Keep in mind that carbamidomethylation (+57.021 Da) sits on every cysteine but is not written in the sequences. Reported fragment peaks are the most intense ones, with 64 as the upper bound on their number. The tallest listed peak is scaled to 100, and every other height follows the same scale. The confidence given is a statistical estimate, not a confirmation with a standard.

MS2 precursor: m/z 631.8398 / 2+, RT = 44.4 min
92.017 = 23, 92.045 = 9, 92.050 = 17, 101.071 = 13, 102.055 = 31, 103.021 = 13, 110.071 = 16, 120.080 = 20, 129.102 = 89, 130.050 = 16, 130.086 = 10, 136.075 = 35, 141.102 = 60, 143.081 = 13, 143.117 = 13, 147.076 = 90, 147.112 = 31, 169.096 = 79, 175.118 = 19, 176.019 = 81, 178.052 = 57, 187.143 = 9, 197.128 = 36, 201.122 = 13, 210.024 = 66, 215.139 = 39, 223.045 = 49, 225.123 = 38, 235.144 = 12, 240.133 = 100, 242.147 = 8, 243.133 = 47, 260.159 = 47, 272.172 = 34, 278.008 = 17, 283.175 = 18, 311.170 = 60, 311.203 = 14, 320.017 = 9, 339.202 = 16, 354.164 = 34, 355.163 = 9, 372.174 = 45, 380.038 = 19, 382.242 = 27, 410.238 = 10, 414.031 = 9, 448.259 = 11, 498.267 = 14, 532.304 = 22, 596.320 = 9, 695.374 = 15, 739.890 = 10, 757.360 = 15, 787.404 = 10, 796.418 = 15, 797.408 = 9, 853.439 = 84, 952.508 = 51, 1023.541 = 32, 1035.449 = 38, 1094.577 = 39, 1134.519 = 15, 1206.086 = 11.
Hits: {"APAAVGTYSQAVK": "99%"}
Chemical formula: C56H91N15O18 | Theoretical neutral mass: 1261.6667 Da | Mass error: -1.3 ppm | Bond coverage: 9 of 12 | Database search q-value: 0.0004
Labelled peaks: 101.07 [imm(Q)] | 129.10 [y1-H2O] | 130.09 [y1-NH3] | 136.08 [imm(Y)] | 141.10 [a2] | 147.11 [y1] | 169.10 [b2] | 240.13 [b3] | 242.15 [int(AAV)] | 283.18 [a4] | 311.17 [b4] | 339.20 [int(PAAV)] | 382.24 [a5] | 410.24 [b5] | 532.30 [y5] | 596.32 [y12++] | 695.37 [y6] | 796.42 [y7] | 853.44 [y8] | 952.51 [y9] | 1023.54 [y10] | 1094.58 [y11]

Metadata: Sample details: organism: bacterioplankton community (unclassified bacteria); material: seawater, 0.2-3 µm filter fraction (free-living bacteria); setting: coastal North Sea, 1 m depth, spring phytoplankton bloom; time: sampling day 7; time of day: 9 pm (late); fraction: gel slice 19. Proteins were cut into peptides with trypsin. Fragment spectra were generated by HCD and measured on Q Exactive.